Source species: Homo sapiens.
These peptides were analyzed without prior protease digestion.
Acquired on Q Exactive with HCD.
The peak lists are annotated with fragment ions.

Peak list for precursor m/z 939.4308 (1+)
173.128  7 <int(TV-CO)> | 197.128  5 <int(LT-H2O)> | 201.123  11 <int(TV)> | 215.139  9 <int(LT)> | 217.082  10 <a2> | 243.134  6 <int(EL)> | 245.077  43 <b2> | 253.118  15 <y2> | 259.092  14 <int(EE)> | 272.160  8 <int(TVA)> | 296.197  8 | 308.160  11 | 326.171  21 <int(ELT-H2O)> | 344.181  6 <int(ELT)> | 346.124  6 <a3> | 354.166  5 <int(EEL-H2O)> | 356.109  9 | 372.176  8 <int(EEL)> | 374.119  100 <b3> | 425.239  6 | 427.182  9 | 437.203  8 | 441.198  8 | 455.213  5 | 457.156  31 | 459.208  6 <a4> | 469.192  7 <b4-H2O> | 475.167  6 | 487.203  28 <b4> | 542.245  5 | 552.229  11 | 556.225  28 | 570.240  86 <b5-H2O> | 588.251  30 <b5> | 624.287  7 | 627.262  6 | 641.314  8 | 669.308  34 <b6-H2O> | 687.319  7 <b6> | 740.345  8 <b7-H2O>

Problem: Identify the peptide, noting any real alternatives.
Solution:
1. DEELTVAY - firm, 98%

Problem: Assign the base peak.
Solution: You are looking at b3 at m/z 374.119, which corresponds to the first 3 residues (DEE), charge 1+.

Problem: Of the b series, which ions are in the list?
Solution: b2, b3, b4, b5 and b6.